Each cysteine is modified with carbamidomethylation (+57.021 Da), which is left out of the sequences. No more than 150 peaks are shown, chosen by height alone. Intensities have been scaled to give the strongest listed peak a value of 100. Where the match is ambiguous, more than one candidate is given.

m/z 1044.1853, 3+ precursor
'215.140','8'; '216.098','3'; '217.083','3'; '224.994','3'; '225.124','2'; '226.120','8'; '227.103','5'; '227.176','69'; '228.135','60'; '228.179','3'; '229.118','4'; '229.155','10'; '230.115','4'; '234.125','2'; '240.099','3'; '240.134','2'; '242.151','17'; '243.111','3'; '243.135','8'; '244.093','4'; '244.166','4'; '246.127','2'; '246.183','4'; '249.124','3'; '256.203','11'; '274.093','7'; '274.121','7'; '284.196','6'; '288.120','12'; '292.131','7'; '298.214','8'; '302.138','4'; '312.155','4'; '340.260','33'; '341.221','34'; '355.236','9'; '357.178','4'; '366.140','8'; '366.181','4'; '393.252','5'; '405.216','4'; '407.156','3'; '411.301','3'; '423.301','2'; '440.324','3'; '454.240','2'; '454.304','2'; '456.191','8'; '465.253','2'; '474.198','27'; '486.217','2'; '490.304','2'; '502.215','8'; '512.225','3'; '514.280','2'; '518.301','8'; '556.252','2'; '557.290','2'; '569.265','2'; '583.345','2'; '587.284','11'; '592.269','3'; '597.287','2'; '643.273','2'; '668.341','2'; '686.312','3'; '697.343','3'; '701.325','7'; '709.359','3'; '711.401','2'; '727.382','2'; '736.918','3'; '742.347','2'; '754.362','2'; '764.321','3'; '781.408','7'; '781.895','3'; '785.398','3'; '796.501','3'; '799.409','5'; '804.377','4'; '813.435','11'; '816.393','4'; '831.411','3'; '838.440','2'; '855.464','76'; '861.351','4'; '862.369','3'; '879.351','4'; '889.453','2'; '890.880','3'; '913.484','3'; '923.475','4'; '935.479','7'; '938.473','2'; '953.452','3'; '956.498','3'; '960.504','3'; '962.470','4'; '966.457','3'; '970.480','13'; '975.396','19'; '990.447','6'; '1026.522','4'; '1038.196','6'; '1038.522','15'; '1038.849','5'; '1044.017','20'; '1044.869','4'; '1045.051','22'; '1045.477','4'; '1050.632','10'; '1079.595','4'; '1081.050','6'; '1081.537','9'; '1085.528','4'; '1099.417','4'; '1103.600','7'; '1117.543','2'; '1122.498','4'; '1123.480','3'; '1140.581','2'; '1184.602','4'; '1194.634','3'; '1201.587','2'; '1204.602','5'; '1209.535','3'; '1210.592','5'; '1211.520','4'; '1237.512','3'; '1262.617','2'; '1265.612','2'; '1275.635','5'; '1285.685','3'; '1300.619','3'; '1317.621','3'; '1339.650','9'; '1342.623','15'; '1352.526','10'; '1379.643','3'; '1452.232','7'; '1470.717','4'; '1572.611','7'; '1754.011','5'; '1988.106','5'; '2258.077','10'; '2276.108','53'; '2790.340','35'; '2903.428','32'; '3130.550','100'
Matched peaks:
y2 246.183
y3 393.252
y7 855.464
y8 970.480
y9 1085.528
y10 1184.602
y13 1470.717
y14²⁺ 785.398
y20²⁺ 1117.543
y25 2790.340
y26 2903.428
y26²⁺ 1452.232
b2 228.135
b3 341.221
b4 454.304
b5 583.345
b14²⁺ 781.408
b17²⁺ 923.475
b20²⁺ 1081.050
b21 2276.108
y2-NH3 229.155
y7-NH3 838.440
y8-NH3 953.452
y22-NH3²⁺ 1201.587
y23-H2O²⁺ 1265.612
b21-H2O 2258.077
precursor-H2O³⁺ 1038.196
precursor-NH3³⁺ 1038.522
precursor 3130.550
internal-IIL 340.260
internal-PYTTFV 709.359
precursor-NH3³⁺+i 1038.849
Best hit: NIILEEGKEILVGDVGQTVDDPYTTFVK with a calcium ion in place of two protons (+37.947 Da); the site is not settled (confidence 40%)
Observed mass: 3129.534 Da

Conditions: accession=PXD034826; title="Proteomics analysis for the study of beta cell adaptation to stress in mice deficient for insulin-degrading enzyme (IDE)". The sample material stems from Mus musculus. The sample: strain: NOD; material: pancreatic islets. Digested with trypsin. Spectra from timsTOF. The software merged each recognised isotope cluster into one peak at charge 1.